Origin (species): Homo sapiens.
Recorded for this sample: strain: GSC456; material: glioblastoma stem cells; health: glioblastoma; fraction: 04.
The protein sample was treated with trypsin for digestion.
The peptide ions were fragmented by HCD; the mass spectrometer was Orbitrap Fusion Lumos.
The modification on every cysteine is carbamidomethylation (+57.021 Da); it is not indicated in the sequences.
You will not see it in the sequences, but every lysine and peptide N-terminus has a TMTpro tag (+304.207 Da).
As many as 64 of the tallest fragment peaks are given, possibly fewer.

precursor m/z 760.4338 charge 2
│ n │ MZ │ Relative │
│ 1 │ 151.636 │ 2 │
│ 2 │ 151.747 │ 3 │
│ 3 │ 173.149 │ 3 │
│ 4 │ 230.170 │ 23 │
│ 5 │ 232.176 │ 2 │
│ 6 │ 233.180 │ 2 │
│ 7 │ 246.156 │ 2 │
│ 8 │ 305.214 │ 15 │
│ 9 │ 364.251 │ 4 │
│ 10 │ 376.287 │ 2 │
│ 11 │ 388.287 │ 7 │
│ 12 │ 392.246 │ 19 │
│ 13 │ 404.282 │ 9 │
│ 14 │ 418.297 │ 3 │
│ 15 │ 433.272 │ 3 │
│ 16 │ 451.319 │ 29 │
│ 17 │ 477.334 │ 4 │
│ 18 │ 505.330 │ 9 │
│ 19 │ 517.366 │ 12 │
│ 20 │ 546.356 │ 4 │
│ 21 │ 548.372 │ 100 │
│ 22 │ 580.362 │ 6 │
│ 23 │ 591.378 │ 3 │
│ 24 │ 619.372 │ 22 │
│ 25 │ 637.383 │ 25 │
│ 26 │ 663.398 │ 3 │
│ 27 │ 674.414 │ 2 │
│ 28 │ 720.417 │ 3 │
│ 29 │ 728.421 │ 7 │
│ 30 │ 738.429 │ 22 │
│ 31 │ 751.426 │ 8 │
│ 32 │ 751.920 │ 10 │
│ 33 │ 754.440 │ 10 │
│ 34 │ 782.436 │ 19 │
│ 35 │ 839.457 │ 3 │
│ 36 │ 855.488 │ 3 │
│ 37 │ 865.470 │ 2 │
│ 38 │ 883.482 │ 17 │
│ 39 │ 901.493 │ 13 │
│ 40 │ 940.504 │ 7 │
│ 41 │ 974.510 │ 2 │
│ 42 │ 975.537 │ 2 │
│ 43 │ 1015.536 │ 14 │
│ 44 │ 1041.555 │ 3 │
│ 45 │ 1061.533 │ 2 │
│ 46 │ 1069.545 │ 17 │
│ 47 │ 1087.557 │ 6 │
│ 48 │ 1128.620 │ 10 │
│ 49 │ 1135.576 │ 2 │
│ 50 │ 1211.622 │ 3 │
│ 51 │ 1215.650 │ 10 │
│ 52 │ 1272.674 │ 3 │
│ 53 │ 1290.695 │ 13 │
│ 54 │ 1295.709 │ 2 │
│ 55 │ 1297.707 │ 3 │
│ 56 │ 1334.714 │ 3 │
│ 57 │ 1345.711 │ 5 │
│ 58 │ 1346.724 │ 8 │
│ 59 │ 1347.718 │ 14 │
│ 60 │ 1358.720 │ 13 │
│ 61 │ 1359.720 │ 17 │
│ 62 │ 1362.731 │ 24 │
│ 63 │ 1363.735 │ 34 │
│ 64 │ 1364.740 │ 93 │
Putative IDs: {"SLNYTGEK": 0.99}
Mass error: -0.6 ppm; Matched intensity: 39%; Organism: Homo sapiens; Observed mass: 1518.853 Da; Order not fixed by the main ion series: none
Peak assignments:
  305.214 whole tag
  364.251 a1
  392.246 b1
  451.319 y1
  477.334 a2
  505.330 b2
  580.362 y2
  591.378 a3
  619.372 b3
  637.383 y3
  720.417 y4-H2O
  738.429 y4
  751.426 precursor-H2O 2+
  751.920 precursor-NH3 2+
  754.440 a4
  782.436 b4
  855.488 a5
  865.470 b5-H2O
  883.482 b5
  901.493 y5
  940.504 b6
  1015.536 y6
  1041.555 a7
  1069.545 b7
  1128.620 y7